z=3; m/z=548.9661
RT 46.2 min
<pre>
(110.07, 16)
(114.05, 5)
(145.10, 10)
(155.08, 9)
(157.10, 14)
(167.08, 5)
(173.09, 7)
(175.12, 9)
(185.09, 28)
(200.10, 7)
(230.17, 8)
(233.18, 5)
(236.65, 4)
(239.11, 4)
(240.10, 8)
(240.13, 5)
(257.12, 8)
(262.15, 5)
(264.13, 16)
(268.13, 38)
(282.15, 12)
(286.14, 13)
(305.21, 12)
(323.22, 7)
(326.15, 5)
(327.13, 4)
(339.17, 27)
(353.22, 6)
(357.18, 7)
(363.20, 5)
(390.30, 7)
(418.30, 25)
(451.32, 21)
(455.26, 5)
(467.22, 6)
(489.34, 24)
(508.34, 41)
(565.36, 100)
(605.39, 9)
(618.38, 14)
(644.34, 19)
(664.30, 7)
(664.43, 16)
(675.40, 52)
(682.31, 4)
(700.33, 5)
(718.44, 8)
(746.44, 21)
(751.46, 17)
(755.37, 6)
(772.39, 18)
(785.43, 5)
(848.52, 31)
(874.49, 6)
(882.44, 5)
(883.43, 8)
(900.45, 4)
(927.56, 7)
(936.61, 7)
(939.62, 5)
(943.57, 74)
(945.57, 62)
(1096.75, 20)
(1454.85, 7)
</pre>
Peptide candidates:
#1 [+42.0106]-AATAQQSPPSVGGK[+304.2071], probability 0.99
Elemental formula: C64[13C]7H118N18[15N]2O24
Monoisotopic mass: 1643.8803 Da
Error: -2.3 ppm
Explained intensity: 54%
Precursor neutral mass: 1643.876 Da
Residues whose order the peaks leave open: Q5-S7
Assignments:
<pre>
(110.07, 16) none
(114.05, 5) b1
(145.10, 10) int. AT-CO
(155.08, 9) int. AT-H2O
(157.10, 14) a2
(167.08, 5) b2-H2O
(173.09, 7) int. AT
(175.12, 9) none
(185.09, 28) b2
(200.10, 7) int. AQ
(230.17, 8) none
(233.18, 5) none
(236.65, 4) none
(239.11, 4) none
(240.10, 8) none
(240.13, 5) none
(257.12, 8) int. QQ
(262.15, 5) none
(264.13, 16) int. SPP-H2O
(268.13, 38) b3-H2O
(282.15, 12) int. SPP
(286.14, 13) b3
(305.21, 12) tag ion
(323.22, 7) none
(326.15, 5) none
(327.13, 4) none
(339.17, 27) b4-H2O
(353.22, 6) none
(357.18, 7) b4
(363.20, 5) none
(390.30, 7) none
(418.30, 25) none
(451.32, 21) y1
(455.26, 5) none
(467.22, 6) b5-H2O
(489.34, 24) none
(508.34, 41) y2
(565.36, 100) y3
(605.39, 9) none
(618.38, 14) none
(644.34, 19) none
(664.30, 7) none
(664.43, 16) y4
(675.40, 52) none
(682.31, 4) b7-H2O
(700.33, 5) b7
(718.44, 8) none
(746.44, 21) none
(751.46, 17) y5
(755.37, 6) none
(772.39, 18) none
(785.43, 5) none
(848.52, 31) y6
(874.49, 6) none
(882.44, 5) none
(883.43, 8) none
(900.45, 4) none
(927.56, 7) y7-H2O
(936.61, 7) none
(939.62, 5) none
(943.57, 74) none
(945.57, 62) y7
(1096.75, 20) none
(1454.85, 7) none
</pre>

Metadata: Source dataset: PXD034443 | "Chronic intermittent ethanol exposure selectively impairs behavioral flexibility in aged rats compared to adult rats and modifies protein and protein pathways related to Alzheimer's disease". In terms of species, the sample is from Rattus norvegicus. The sample: material: hippocampus; time: aged (70 weeks old at start); tmt mix: ethanol gavage and water gavage rats; fraction: 16. Proteolysis was carried out with trypsin. The instrument used was Q Exactive HF.